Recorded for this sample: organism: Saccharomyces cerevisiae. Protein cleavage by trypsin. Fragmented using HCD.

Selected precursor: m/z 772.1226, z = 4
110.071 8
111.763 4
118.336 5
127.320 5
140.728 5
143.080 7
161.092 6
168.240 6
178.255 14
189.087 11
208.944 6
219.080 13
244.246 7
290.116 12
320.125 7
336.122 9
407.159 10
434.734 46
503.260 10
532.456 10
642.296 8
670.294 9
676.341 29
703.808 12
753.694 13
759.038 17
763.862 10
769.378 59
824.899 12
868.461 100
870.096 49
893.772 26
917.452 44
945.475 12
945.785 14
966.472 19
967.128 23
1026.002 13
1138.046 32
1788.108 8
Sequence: STM(ox)AAPVHPQQQQQPNAYSHPPAAGAQTR, probable
Mods: oxidation on M3
Share of listed intensity explained: 71%
Bonds covered: 8 of 28
Termini: one end was not made by the enzyme
Order not fixed by the main ion series: S1-T2, P6-H8, P9-Q14, P15-S19, P21-R29
Fragment assignments:
mz,ion
868.461,y9
434.734,y9^2
503.260,y10^2
769.378,y15^2
1138.046,y21^2
759.038,y21^3
870.096,y24^3
893.772,y25^3
917.452,y26^3
966.472,y27^3
189.087,b2
336.122,b3
407.159,b4
824.899,y16-NH3^2
161.092,a2
143.080,int(AA)
219.080,int(M(ox)A)
290.116,int(M(ox)AA)
320.125,int(TM(ox)A)
670.294,int(PNAYSH)
110.071,immonium H